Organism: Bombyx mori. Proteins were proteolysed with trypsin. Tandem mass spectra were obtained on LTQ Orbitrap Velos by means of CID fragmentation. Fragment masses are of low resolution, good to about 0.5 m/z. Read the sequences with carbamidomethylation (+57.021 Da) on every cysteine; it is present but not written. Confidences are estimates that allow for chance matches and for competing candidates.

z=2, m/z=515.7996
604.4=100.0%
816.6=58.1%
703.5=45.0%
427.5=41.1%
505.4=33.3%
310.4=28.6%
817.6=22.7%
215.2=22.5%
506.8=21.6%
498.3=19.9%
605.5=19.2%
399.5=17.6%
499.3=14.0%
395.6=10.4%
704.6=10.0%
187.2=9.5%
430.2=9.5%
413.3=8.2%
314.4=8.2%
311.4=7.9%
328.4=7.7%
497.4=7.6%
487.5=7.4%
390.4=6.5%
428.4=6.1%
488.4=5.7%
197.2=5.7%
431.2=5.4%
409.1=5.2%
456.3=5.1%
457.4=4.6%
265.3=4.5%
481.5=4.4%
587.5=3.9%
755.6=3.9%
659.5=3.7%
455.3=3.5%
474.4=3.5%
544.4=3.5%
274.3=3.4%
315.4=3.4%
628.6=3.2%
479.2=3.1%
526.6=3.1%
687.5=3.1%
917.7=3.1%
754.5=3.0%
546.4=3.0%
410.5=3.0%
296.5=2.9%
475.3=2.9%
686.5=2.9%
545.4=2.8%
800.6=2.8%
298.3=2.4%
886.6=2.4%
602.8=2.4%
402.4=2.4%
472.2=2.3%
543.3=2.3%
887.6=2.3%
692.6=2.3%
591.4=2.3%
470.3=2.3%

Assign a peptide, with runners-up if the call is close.
ITLVVDNTR
Confidence: 99%

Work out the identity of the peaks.
390.4 is y3 +NTR, 505.4 is y4 +D, 604.4 is y5 +V, 703.5 is y6 +V, 816.6 is y7 +L, 917.7 is y8 +T, 215.2 is b2 +IT, 328.4 is b3 +L, 427.5 is b4 +V, 526.6 is b5 +V, 755.6 is b7 +DN, 587.5 is y5-NH3, 686.5 is y6-NH3, 197.2 is b2-H2O, 310.4 is b3-H2O, 187.2 is a2, 506.8 is precursor-H2O²⁺, 428.4 is b4 iso1, 605.5 is y5 iso1, 704.6 is y6 iso1, 817.6 is y7 iso1

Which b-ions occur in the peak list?
b2, b3, b4, b5 and b7.

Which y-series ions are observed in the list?
y3, y4, y5, y6, y7 and y8.